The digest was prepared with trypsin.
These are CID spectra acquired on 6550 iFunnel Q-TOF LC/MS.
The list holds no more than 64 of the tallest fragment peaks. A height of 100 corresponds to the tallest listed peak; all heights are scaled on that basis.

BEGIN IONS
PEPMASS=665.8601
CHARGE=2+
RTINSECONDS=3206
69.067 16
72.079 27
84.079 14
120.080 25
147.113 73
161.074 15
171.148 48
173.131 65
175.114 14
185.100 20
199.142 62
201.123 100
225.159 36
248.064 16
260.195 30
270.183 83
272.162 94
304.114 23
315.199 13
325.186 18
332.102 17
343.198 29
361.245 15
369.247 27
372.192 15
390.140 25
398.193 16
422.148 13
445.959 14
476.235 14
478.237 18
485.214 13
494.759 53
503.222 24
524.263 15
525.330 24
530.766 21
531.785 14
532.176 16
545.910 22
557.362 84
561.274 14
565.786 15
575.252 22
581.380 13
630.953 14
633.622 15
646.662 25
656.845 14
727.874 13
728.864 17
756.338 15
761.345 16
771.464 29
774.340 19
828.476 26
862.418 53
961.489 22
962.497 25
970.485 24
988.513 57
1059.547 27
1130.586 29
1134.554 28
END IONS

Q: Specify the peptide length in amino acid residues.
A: It has 13 residues.

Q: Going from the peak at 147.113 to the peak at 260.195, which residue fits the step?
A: With a residue mass of 113.084, leucine or isoleucine (L/I) matches the gap of 113.082.

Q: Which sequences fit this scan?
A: SLAAC[Carbamidomethyl]GDVPVTIK (0.99)

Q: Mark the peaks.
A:
72.079	imm V
84.079	imm K-NH3
147.113	y1
173.131	a2
201.123	b2
260.195	y2
272.162	b3
325.186	b4-H2O
343.198	b4
361.245	y3
485.214	b5-H2O
494.759	y9^2
503.222	b5
557.362	y5
565.786	y11^2
656.845	prec-H2O^2
756.338	b8-H2O
771.464	y7
774.340	b8
828.476	y8
970.485	b10
988.513	y9
1059.547	y10
1130.586	y11

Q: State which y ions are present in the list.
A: y1, y2, y3, y5, y7, y8, y9, y10 and y11.

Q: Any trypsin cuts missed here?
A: Zero.